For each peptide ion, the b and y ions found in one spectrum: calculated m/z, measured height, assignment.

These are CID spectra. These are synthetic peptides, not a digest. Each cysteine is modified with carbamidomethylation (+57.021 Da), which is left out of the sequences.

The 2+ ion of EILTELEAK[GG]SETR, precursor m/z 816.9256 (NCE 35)
243.134 [5] [b2], 276.167 [33] [y2], 356.218 [9] [b3], 403.212 [2] [y6^2+],
405.209 [26] [y3], 457.266 [15] [b4], 467.733 [6] [y7^2+], 492.241 [100] [y4],
524.275 [10] [y8^2+], 571.309 [7] [b9^2+], 586.308 [18] [b5], 588.796 [9] [y9^2+],
614.825 [3] [b10^2+], 639.320 [34] [y10^2+], 679.346 [10] [b11^2+], 695.862 [67] [y11^2+],
699.392 [26] [b6], 729.870 [8] [b12^2+], 734.379 [64] [y5], 752.404 [13] [y12^2+],
805.416 [83] [y6], 828.435 [12] [b7], 899.472 [27] [b8], 934.459 [98] [y7],
1047.543 [70] [y8], 1141.610 [41] [b9], 1176.585 [37] [y9], 1228.642 [8] [b10],
1277.633 [34] [y10], 1357.685 [16] [b11], 1390.717 [7] [y11], 1458.732 [7] [b12]

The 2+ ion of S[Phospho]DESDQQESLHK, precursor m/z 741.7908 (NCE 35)
283.033 [3] [b2], 284.172 [17] [y2], 397.256 [7] [y3], 412.075 [11] [b3],
484.288 [43] [y4], 492.741 [3] [y8^2+], 499.107 [5] [b4], 536.257 [39] [y9^2+],
600.778 [100] [y10^2+], 613.330 [29] [y5], 614.134 [11] [b5], 658.292 [52] [y11^2+],
668.738 [4] [b11^2+], 869.448 [50] [y7], 870.251 [18] [b7], 984.474 [18] [y8],
999.294 [5] [b8], 1071.506 [39] [y9], 1199.410 [1] [b10], 1336.469 [13] [b11]

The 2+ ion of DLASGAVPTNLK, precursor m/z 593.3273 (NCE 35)
229.118 [10] [b2], 260.197 [2] [y2], 300.155 [10] [b3], 374.240 [1] [y3],
387.187 [10] [b4], 400.237 [2] [y8^2+], 444.209 [6] [b5], 475.287 [2] [y4],
479.272 [18] [y10^2+], 515.246 [21] [b6], 535.814 [5] [y11^2+], 572.340 [100] [y5],
614.314 [51] [b7], 671.409 [30] [y6], 711.367 [2] [b8], 742.446 [10] [y7],
799.467 [21] [y8], 812.415 [2] [b9], 886.499 [27] [y9], 926.458 [2] [b10],
957.536 [10] [y10], 1039.542 [2] [b11]

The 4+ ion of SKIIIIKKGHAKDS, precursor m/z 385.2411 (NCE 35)
216.134 [8] [b2], 221.077 [1] [y2], 279.138 [3] [y5^2+], 307.648 [7] [y6^2+],
328.526 [8] [y9^3+], 329.218 [5] [b3], 349.172 [2] [y3], 366.221 [13] [y10^3+],
371.696 [3] [y7^2+], 373.585 [10] [b10^3+], 397.264 [2] [b11^3+], 398.786 [1] [b7^2+],
403.915 [13] [y11^3+], 420.209 [6] [y4], 435.743 [36] [y8^2+], 439.962 [10] [b12^3+],
442.302 [100] [b4], 462.834 [2] [b8^2+], 478.305 [24] [b13^3+], 484.308 [87] [y13^3+],
492.285 [57] [y9^2+], 548.827 [42] [y10^2+], 555.386 [9] [b5], 557.268 [1] [y5],
605.369 [6] [y11^2+], 614.289 [3] [y6], 661.911 [2] [y12^2+], 742.384 [3] [y7]

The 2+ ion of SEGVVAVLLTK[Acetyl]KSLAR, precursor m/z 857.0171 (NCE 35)
274.103 [4] [b3], 359.240 [4] [y3], 373.172 [6] [b4], 446.272 [28] [y4],
472.240 [4] [b5], 479.806 [2] [y8^2+], 536.348 [3] [y9^2+], 543.277 [9] [b6],
574.367 [25] [y5], 585.882 [4] [y10^2+], 621.401 [14] [y11^2+], 642.346 [8] [b7],
670.935 [25] [y12^2+], 720.469 [4] [y13^2+], 734.443 [1] [b14^2+], 744.473 [28] [y6],
748.980 [22] [y14^2+], 755.430 [8] [b8], 813.501 [3] [y15^2+], 845.520 [58] [y7],
868.514 [3] [b9], 958.604 [68] [y8], 969.562 [5] [b10], 1071.688 [100] [y9],
1139.667 [5] [b11], 1170.757 [45] [y10], 1241.794 [50] [y11], 1267.762 [4] [b12],
1340.862 [22] [y12], 1354.794 [6] [b13], 1467.878 [3] [b14], 1496.952 [1] [y14],
1538.915 [6] [b15]

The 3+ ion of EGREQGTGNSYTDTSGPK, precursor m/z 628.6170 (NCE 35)
244.166 [1] [y2], 301.187 [5] [y3], 302.650 [1] [y6^2+], 343.172 [4] [b3],
353.174 [5] [y7^2+], 379.675 [2] [b7^2+], 388.219 [3] [y4], 408.186 [2] [b8^2+],
434.706 [6] [y8^2+], 465.207 [13] [b9^2+], 472.215 [3] [b4], 478.222 [3] [y9^2+],
489.267 [8] [y5], 508.723 [16] [b10^2+], 535.243 [8] [y10^2+], 563.754 [12] [y11^2+],
590.255 [20] [b11^2+], 600.274 [9] [b5], 604.294 [27] [y6], 614.278 [9] [y12^2+],
640.779 [3] [b12^2+], 642.789 [4] [y13^2+], 657.295 [4] [b6], 698.292 [6] [b13^2+],
705.341 [100] [y7], 706.818 [8] [y14^2+], 748.816 [2] [b14^2+], 758.343 [9] [b7],
771.339 [2] [y15^2+], 792.332 [1] [b15^2+], 815.364 [8] [b8], 820.843 [1] [b16^2+],
849.390 [1] [y16^2+], 868.405 [48] [y8], 869.369 [24] [b17^2+], 929.407 [5] [b9],
955.437 [18] [y9], 1016.439 [3] [b10], 1069.480 [4] [y10], 1126.501 [4] [y11]

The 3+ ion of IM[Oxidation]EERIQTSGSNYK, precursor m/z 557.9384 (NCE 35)
261.127 [7] [b2], 338.160 [2] [b5^2+], 390.169 [2] [b3], 394.702 [2] [b6^2+],
458.731 [10] [b7^2+], 499.251 [3] [y9^2+], 509.255 [4] [b8^2+], 511.251 [1] [y4],
519.212 [2] [b4], 568.273 [5] [y5], 577.302 [5] [y10^2+], 641.823 [12] [y11^2+],
655.305 [7] [y6], 675.313 [2] [b5], 706.344 [100] [y12^2+], 756.352 [11] [y7],
763.351 [1] [b13^2+], 779.862 [39] [y13^2+], 788.397 [2] [b6], 884.411 [1] [y8],
916.456 [1] [b7]

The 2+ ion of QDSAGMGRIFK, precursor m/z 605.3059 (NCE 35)
294.181 [11] [y2], 404.729 [11] [y7^2+], 483.763 [100] [y9^2+], 532.253 [21] [b10^2+],
541.277 [11] [y10^2+], 620.388 [16] [y5], 751.428 [5] [y6], 808.450 [26] [y7],
879.487 [11] [y8], 916.431 [11] [b9], 966.519 [21] [y9], 1063.499 [16] [b10]